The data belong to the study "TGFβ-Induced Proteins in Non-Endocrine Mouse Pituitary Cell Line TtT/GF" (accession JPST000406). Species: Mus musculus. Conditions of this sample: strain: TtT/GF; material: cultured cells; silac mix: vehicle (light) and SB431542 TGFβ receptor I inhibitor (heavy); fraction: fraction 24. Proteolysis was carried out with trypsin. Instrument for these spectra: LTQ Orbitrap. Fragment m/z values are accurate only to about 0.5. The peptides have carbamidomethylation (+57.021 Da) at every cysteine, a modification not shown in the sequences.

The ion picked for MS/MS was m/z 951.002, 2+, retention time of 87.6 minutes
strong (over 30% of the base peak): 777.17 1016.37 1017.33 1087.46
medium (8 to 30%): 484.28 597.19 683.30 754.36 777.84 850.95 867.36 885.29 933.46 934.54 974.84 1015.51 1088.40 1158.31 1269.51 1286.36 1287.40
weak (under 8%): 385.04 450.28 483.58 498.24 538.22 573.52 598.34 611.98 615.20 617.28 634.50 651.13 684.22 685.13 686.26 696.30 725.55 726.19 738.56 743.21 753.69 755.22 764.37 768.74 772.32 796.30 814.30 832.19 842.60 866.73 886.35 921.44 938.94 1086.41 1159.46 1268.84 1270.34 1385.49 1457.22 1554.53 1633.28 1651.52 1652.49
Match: ISFPAVQAAPSFSNSFPK(+6)
P(correct): 99%
Other possibilities: n/a
Modifications: a heavy SILAC label on K18
Formula: C83[13C]6H131N21O25
Theoretical neutral mass: 1899.9826 Da
Matched intensity: 65%
Bonds covered: 10 of 17
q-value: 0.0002
Protein's organism: Mus musculus
Residues whose order the peaks leave open: I1-S2, P4-A5, P10-S11, F12-N14, S15-F16, P17-K18
Assigned peaks:
- y9, 1016.37
- y15^2, 777.17
- y10, 1087.46
- y9 13C, 1017.33
- y11, 1158.31
- y12, 1286.36
- y16^2, 850.95
- b9-18, 867.36
- b9, 885.29
- y10 13C, 1088.40
- y12 13C, 1287.40
- b6-18, 597.19
- y4, 484.28
- y12-17, 1269.51
- y11 13C, 1159.46
- y13, 1385.49
- b6, 615.20
- y12-17 13C, 1270.34
- b8-18, 796.30
- b16, 1651.52
- b16 13C, 1652.49
- b7-17, 726.19
- b5-18, 498.24
- b9 13C, 886.35
- b7, 743.21
- y7, 832.19